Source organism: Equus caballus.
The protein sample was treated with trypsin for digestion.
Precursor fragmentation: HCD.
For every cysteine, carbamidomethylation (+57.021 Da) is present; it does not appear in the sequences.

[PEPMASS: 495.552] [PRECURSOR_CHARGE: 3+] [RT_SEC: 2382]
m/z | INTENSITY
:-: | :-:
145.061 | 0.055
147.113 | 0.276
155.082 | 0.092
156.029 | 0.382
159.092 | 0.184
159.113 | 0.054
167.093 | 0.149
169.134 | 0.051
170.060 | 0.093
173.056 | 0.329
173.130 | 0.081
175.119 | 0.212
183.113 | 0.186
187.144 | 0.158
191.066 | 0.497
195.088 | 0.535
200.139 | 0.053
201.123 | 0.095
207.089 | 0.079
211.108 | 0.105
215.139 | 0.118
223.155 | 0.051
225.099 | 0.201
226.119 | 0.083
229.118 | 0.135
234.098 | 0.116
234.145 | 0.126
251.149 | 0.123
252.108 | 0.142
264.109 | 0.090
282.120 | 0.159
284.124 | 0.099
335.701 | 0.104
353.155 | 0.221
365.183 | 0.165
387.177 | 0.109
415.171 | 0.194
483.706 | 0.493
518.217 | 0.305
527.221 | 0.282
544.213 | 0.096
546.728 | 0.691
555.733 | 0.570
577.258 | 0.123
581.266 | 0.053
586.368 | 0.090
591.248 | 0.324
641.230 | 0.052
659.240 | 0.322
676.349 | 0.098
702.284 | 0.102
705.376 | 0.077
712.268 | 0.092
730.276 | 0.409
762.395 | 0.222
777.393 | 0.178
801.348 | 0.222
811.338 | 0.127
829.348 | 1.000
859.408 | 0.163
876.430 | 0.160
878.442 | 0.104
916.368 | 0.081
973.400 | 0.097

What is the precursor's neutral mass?
1483.634 Da. Working: subtract the proton mass 1.00728 from the m/z, then multiply by 3.

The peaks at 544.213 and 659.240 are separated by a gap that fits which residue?
The spacing of 115.027 matches aspartate (D), whose residue mass is 115.027.

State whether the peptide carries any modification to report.
None.

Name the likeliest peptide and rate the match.
HGGYEDAVHSGALDG, probability 99%

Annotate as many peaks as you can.
- 191.066: y2
- 195.088: b2
- 252.108: b3
- 415.171: b4
- 544.213: b5
- 659.240: b6
- 730.276: b7
- 829.348: b8
- 483.706: b9++
- 527.221: b10++
- 555.733: b11++
- 591.248: b12++
- 173.056: y2-H2O
- 234.098: b3-H2O
- 641.230: b6-H2O
- 712.268: b7-H2O
- 811.338: b8-H2O
- 518.217: b10-H2O++
- 546.728: b11-H2O++
- 167.093: a2
- 387.177: a4
- 702.284: a7
- 801.348: a8
- 145.061: internal SG
- 201.123: internal LD-CO
- 207.089: internal HS-H2O
- 225.099: internal HS
- 229.118: internal LD
- 264.109: internal HSG-H2O
- 282.120: internal HSG
- 353.155: internal HSGA

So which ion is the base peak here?
You are looking at b8 at m/z 829.348, which corresponds to the first 8 residues (HGGYEDAV), charge 1+.

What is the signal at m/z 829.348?
It is b8 at m/z 829.348: the first 8 residues (HGGYEDAV), charge 1+.

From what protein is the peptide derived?
T-complex protein 1 subunit alpha (TCP1, A0A3Q2HLJ5), residues 549 to 563.